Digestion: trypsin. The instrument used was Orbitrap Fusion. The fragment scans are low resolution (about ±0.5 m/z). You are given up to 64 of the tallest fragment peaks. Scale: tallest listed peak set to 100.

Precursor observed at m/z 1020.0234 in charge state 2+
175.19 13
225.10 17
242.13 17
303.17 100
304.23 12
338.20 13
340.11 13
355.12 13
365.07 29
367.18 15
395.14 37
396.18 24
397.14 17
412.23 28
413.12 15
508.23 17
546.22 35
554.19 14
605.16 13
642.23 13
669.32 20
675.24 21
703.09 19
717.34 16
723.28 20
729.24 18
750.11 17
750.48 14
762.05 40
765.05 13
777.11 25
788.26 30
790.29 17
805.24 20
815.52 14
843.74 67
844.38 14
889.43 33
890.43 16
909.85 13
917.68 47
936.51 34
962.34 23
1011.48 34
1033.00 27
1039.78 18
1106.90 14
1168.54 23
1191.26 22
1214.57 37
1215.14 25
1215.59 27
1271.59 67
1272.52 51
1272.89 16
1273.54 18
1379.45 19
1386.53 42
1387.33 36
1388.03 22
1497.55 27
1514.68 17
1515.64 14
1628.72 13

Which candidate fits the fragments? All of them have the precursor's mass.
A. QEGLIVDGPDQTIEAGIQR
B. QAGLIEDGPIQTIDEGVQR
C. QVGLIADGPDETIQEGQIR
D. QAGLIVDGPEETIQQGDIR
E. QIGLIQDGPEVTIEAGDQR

Answer: E
For the b and y ions, the match counts are 5 for A, 4 for B, 4 for C, 2 for D and 12 for E.

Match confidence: almost certain
Peak labels: y2 (303.17) | y12 (1271.59) | y12 iso1 (1272.52) | y13 (1386.53) | y11 (1214.57) | b4-NH3 (395.14) | y13 iso1 (1387.33) | y5 (546.22) | parent-H2O^2+ (1011.48) | y8 (889.43) | y7 (788.26) | b4 (412.23) | y6 (675.24) | b2 (242.13) | b5-NH3 (508.23) | b2-NH3 (225.10) | y14 (1514.68) | y8 iso1 (890.43) | y14 iso1 (1515.64) | b7-H2O (750.48) | y1 (175.19)